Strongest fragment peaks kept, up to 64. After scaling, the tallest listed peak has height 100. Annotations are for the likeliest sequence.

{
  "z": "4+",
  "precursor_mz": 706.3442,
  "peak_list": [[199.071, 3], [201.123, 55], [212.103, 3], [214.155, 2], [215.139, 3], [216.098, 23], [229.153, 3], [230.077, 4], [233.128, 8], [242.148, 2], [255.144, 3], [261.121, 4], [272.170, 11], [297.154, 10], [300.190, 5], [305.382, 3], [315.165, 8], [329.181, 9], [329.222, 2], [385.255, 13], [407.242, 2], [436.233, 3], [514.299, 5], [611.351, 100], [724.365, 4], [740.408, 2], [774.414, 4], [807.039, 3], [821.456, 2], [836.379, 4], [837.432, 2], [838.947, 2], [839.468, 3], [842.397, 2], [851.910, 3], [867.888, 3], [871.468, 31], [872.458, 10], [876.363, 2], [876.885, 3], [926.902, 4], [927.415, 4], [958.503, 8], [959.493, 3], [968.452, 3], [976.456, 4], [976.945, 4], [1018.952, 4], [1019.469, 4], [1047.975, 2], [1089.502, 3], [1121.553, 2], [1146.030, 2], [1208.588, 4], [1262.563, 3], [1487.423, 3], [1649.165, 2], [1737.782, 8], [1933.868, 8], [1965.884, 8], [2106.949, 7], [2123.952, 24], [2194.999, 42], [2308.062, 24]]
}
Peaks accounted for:
201.123	b2
214.155	internal QL-CO
216.098	internal SQ
233.128	internal PY-CO
242.148	internal QL
255.144	y2-NH3
261.121	internal PY
272.170	y2
297.154	internal VSQ-H2O
300.190	b3
315.165	internal VSQ
329.181	internal SQL
385.255	y3
436.233	y7++
514.299	y4
611.351	y5
724.365	y13-H2O++
774.414	y6
839.468	b9-H2O
871.468	y7
926.902	y16++
958.503	y8
1018.952	y18++
1089.502	y20-NH3++
1121.553	y9
1146.030	y21-NH3++
1208.588	y10
1933.868	b19-H2O
1965.884	y17
2106.949	y19-NH3
2123.952	y19
2194.999	y20
2308.062	y21
Sequences that fit: {"TVVSQLASALDFSSVASYSPYPELPR with a calcium ion in place of two protons (+37.947 Da) (unlocalised)": "strong, 90%"}
Measured neutral mass: 2821.348 Da

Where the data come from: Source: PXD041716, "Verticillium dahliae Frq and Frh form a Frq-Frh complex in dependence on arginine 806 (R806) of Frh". Sample source (organism): Verticillium dahliae JR2. Sample details: strain: JR2; material: mycelium; medium: simulated xylem medium; time: 2 days; extract: GFP pull-down eluate. The peptides result from digestion with trypsin. Data were collected on Q Exactive HF. Multiply charged fragments may be listed at their singly charged m/z, since the data were charge-deconvoluted.